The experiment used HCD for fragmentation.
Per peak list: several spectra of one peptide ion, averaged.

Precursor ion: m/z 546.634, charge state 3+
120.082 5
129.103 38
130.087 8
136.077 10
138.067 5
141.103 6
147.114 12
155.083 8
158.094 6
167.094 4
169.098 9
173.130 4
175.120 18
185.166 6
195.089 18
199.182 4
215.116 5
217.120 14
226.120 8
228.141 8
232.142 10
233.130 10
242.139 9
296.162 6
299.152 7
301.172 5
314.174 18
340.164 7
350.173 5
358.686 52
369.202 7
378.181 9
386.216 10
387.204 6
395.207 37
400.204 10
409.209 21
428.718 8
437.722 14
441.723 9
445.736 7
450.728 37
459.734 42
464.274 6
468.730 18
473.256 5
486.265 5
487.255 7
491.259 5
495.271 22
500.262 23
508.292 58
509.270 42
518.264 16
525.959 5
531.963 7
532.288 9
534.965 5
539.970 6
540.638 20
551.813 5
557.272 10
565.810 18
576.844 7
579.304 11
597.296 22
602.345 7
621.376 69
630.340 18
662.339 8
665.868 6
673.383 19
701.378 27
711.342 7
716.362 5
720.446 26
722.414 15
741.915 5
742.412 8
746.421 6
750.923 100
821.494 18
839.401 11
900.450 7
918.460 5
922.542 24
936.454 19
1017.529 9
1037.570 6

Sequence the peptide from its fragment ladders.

Given a precursor m/z of 546.634 and a charge of 3+, the neutral mass equals 1636.880 Da.

Reading from the C-terminal end, the y series starts at water plus a proton (19.018):
y1 175.120: +156.102 = R
y2 232.142: +57.022 = G
y3 395.207: +163.065 = Y
y4 508.292: +113.085 = L/I
y5 621.376: +113.084 = L/I
y6 720.446: +99.070 = V
y7 821.494: +101.048 = T
y8 922.542: +101.048 = T
y9 1037.570: +115.028 = D
End of the y ladder to MH+: 600.32 = an unresolved gap

Take a proton (1.007) as the start and read the b series from the N-terminus:
b2 195.089: +194.082 = a gap that may be G + H (this step gives no order)
b4 464.274: +269.185 = a gap that may be L/I + R (this step gives no order)
b6 716.362: +252.088 = a gap that may be D + H (this step gives no order)
b8 918.460: +202.098 = a gap consistent with T + T
b9 1017.529: +99.069 = V

Between the cleavages of b 464.274 and y 1037.570, by the precursor mass: 137.05 = H

Result: {194.082}{269.185}HDTTVLLYGR, incomplete where a mass is shown. Leu and Ile weigh the same, so both are written L.

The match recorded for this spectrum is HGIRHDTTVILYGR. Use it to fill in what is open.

194.082: HG, 194.080 by calculation
269.185: IR, 269.185 by calculation
Peptide mass: 1636.880 Da (calculated).

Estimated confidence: high, 99%
Annotated peaks:
imm Y	136.077
y1-NH3	158.094
a2	167.094
y1	175.120
b2	195.089
y2-NH3	215.116
y2	232.142
b5++	301.172
b6-NH3++	350.173
b6++	358.686
y3-NH3	378.181
y3	395.207
b7-H2O++	400.204
b7++	409.209
b8-H2O++	450.728
b8++	459.734
b4	464.274
b9-H2O++	500.262
y4	508.292
b9++	509.270
precursor-H2O+++	540.638
b10++	565.810
y10-NH3++	579.304
y5	621.376
y11++	665.868
b6	716.362
y6	720.446
y12++	722.414
y13-H2O++	741.915
y13-NH3++	742.412
y13++	750.923
y7	821.494
b8-H2O	900.450
b8	918.460
y8	922.542
b9	1017.529
y9	1037.570